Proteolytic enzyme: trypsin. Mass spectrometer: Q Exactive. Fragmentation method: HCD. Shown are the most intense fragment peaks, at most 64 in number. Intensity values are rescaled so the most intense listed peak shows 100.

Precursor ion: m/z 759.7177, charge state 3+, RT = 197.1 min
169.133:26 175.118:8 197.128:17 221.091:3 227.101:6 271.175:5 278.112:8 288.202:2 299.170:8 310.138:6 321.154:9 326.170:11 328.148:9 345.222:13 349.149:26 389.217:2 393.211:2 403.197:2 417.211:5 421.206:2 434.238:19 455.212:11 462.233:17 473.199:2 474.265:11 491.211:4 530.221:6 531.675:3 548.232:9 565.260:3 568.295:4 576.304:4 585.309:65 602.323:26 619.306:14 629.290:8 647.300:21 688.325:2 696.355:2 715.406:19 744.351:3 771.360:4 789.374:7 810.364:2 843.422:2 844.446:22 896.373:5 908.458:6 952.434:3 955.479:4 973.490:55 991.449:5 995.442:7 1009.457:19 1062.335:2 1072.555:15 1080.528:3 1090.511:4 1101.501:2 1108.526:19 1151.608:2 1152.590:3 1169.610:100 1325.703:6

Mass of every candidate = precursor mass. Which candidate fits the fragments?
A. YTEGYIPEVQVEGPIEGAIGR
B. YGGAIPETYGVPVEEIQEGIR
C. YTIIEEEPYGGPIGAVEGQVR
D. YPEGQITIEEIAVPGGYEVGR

YGGAIPETYGVPVEEIQEGIR, labeled B. b and y ions matched in the spectrum: 4 for A, 22 for B, 1 for C and 3 for D.

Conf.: 99%
What each peak is: 169.133 internal-VP-28 | 175.118 y1 | 197.128 internal-VP | 221.091 b2 | 227.101 internal-PE | 271.175 y2-17 | 278.112 b3 | 288.202 y2 | 299.170 internal-GGAI | 310.138 internal-PET-18 | 321.154 a4 | 326.170 internal-PVE | 328.148 internal-PET | 345.222 y3 | 349.149 b4 | 417.211 internal-YGVP | 421.206 internal-TYGV | 434.238 a5 | 455.212 internal-PVEE | 462.233 b5 | 474.265 y4 | 491.211 internal-PETY | 548.232 internal-PETYG | 568.295 internal-PVEEI | 576.304 y10-18(2+) | 585.309 y10(2+) | 602.323 y5 | 647.300 internal-PETYGV | 688.325 b7 | 696.355 internal-PVEEIQ | 715.406 y6 | 771.360 b8-18 | 789.374 b8 | 844.446 y7 | 908.458 y16(2+) | 952.434 b9 | 955.479 y8-18 | 973.490 y8 | 991.449 b10-18 | 1009.457 b10 | 1072.555 y9 | 1080.528 a11 | 1090.511 b11-18 | 1108.526 b11 | 1151.608 y10-18 | 1152.590 y10-17 | 1169.610 y10 | 1325.703 y12